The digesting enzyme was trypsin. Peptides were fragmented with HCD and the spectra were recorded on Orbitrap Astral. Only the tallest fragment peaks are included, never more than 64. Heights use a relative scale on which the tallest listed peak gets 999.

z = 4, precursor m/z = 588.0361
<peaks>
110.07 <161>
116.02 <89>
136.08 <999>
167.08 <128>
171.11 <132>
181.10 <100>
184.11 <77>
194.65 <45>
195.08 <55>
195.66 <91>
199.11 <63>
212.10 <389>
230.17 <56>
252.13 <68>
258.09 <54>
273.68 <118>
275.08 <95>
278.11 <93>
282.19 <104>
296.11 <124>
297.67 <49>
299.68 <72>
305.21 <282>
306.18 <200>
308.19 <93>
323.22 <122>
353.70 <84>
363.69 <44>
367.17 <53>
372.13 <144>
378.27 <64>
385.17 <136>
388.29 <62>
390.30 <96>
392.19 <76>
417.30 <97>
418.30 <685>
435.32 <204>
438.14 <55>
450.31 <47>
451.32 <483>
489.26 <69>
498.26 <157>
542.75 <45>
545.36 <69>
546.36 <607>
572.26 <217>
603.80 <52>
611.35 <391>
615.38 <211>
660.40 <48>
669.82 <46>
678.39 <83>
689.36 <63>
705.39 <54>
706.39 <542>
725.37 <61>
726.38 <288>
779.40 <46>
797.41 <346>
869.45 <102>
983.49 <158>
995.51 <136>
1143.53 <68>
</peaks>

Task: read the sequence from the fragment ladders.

Precursor at m/z 588.0361 and 4+, hence neutral mass 2348.115 Da.

y-ion ladder, read starting at the C-terminus, from H2O plus a proton (19.018):
y1 451.32: +432.30 = K(+304.21)
y2 611.35: +160.03 = C(+57.02)
y3 726.38: +115.03 = D
y4 797.41: +71.03 = A
y6 995.51: +198.10 = tentatively P + T, order unknown
Beyond the last y ion, up to the whole peptide (MH+): 1353.61 = residues not identified by this step

Series: b; read from: N-terminus; start: a proton (1.007):
b1 418.30: +417.29 = L/I with the terminal +304.21
b2 546.36: +128.06 = Q
b3 706.39: +160.03 = C(+57.02)
b4 869.45: +163.06 = Y
b5 983.49: +114.04 = N
b6 1143.53: +160.04 = C(+57.02)

Between the cleavages of b 1143.53 and y 995.51, by the precursor mass: 211.09 = tentatively N + P, order unknown

What the steps support is (+304.21)-LQC(+57.02)YNC(+57.02)(211.09 Da)(198.10 Da)ADC(+57.02)K(+304.21); they leave the rest open. I and L are not distinguished.

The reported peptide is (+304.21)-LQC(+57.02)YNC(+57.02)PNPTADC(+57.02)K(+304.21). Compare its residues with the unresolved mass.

211.09 = PN (calculated 211.096)
198.10 = PT (calculated 198.100)
Its calculated mass is 2348.121 Da, and the precursor gives 2348.115.

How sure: firm
Peak labels: 136.08 = imm Y; 418.30 = b1; 546.36 = b2; 706.39 = b3; 451.32 = y1; 611.35 = y2; 212.10 = internal-PN; 797.41 = y4; 726.38 = y3; 305.21 = tag ion; 306.18 = y2(2+); 983.49 = b5; 498.26 = y6(2+); 372.13 = internal-NC(+57.02)P; 995.51 = y6; 385.17 = internal-PTAD; 171.11 = internal-PT-CO; 869.45 = b4; 181.10 = internal-PT-H2O; 390.30 = a1; 275.08 = internal-NC(+57.02); 278.11 = internal-YN; 678.39 = a3; 184.11 = internal-PN-CO; 489.26 = y6-H2O(2+); 1143.53 = b6; 199.11 = internal-PT; 689.36 = b3-NH3; 438.14 = internal-C(+57.02)YN; 258.09 = internal-C(+57.02)P; 603.80 = y8(2+); 297.67 = y2-NH3(2+); 779.40 = y4-H2O; 363.69 = y3(2+)